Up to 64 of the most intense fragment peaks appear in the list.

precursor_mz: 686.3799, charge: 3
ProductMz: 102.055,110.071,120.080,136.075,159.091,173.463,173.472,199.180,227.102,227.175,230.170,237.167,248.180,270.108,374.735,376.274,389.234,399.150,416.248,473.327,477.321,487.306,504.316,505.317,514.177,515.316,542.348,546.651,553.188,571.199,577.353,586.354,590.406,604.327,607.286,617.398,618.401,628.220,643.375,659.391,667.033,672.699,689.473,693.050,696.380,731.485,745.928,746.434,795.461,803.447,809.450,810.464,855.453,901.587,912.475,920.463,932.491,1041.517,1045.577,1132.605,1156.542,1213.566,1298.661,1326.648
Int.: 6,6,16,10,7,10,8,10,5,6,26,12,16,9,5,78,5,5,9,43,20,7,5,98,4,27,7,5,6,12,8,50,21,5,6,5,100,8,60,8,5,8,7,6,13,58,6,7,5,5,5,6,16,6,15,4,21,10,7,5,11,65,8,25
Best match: [TMT6plex]-WVAGPN[Deamidated]GEDGLLLEK[TMT6plex]
How sure: 98%
Mods: a TMT 6/10/11-plex tag on the N-terminus, deamidation on N6 and a TMT 6/10/11-plex tag on K15
Explained intensity: 67%
Backbone bonds with an ion: 13 of 14
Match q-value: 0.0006
Source protein: Probable dipeptidyl-aminopeptidase B (CTHT_0073090, G0SHR4)
Position in protein: 175-189
Organism: Chaetomium thermophilum
Order taken from the database: P5-N6
What each peak is: y3 at 618.401, y2 at 505.317, y1 at 376.274, b10 at 1213.566, b4 at 643.375, y4 at 731.485, b3 at 586.354, b2 at 515.316, tag ion at 230.170, b11 at 1326.648, b6 at 855.453, b7 at 912.475, PN[Deamidated]GEDG internal at 571.199, b9 at 1156.542, LL-CO internal at 199.180, b8 at 1041.517, b1 at 416.248, GPN[Deamidated] internal at 270.108, a11 at 1298.661, y2-H2O at 487.306, imm W at 159.091, imm E at 102.055, y6 at 901.587, LL internal at 227.175, PN[Deamidated]GE internal at 399.150, PN[Deamidated]GED internal at 514.177

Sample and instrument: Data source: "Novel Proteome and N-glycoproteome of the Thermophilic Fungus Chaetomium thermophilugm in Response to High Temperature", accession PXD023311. The sample derives from Thermochaetoides thermophila. Conditions of this sample: strain: CGMCC 3.17990; material: mycelium; medium: CCM medium; time: 3 days growth; temperature: 30, 50 and 55 °C mixed in one TMT set; fraction: 10. The digesting enzyme was trypsin. The fragmentation method was HCD, and the measurements were made on Q Exactive Plus.